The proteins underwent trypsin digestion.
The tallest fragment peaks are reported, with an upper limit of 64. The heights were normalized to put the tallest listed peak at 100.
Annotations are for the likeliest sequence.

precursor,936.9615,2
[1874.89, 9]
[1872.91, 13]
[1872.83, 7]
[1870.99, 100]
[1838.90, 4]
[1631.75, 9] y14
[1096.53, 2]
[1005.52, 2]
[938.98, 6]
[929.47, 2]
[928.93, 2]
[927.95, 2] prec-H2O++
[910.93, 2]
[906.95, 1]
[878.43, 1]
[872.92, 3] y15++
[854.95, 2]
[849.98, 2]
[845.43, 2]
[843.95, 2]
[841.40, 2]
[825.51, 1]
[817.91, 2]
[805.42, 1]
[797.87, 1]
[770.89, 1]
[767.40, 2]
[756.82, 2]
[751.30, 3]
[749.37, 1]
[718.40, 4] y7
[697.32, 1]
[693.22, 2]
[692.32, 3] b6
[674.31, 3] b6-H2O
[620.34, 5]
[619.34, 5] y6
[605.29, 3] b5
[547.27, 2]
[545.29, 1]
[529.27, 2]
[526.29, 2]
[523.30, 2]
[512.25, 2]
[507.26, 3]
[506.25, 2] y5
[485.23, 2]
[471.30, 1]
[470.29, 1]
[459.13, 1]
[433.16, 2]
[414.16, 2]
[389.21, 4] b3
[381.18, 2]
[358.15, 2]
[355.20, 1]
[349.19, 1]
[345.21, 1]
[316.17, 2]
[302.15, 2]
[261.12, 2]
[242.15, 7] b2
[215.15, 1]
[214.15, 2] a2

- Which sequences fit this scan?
  [+57.0215]-AIFTDSWNYVLNSASK, high

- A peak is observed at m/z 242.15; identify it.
  That's b2 at m/z 242.15, in other words the first 2 residues (AI), charge 1+.

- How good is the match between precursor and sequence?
  Calculated m/z: 936.9600; error: +1.6 ppm.

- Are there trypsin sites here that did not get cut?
  Count: 0.

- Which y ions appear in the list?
  y5, y6, y7, y14 and y15.